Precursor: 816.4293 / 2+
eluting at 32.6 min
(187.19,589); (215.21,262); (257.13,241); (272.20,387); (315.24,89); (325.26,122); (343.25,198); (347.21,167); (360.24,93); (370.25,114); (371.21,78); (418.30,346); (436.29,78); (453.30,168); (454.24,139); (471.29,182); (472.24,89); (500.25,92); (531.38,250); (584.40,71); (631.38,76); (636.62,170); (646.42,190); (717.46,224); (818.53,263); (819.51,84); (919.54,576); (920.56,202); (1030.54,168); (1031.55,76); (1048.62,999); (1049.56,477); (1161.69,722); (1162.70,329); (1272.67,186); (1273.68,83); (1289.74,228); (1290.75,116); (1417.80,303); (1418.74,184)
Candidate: TLGAQIETTADIAAEK
Posterior probability: 99%
Modified residues: none
Formula: C69H118N18O27
Precursor mass error: +1.6 ppm
Explained intensity: 89%
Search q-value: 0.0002
Order taken from the database: T1-L2, A14-K16
Peaks accounted for:
347.21: y3
418.30: y4
531.38: y5
646.42: y6
717.46: y7
818.53: y8
919.54: y9
1048.62: y10
1161.69: y11
1289.74: y12
1417.80: y14
215.21: b2
272.20: b3
343.25: b4
471.29: b5
584.40: b6
1030.54: y10-H2O
1272.67: y12-NH3
636.62: y12-H2O^2
325.26: b4-H2O
453.30: b5-H2O
187.19: a2
315.24: a4
819.51: y8 13C
920.56: y9 13C
1049.56: y10 13C
1162.70: y11 13C
1273.68: y12-NH3 13C
1290.75: y12 13C
1418.74: y14 13C

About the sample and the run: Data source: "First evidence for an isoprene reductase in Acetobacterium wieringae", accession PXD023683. Experimental condition: organism: enrichment culture (Acetobacterium wieringae and Comamonas sp.); material: cells; medium: H2/bicarbonate minimal medium; treatment: no isoprene; time: 10 days. The enzyme used for digestion was trypsin. Instrument: Orbitrap Fusion Lumos, HCD. Expect fragment mass errors of up to 0.5 m/z.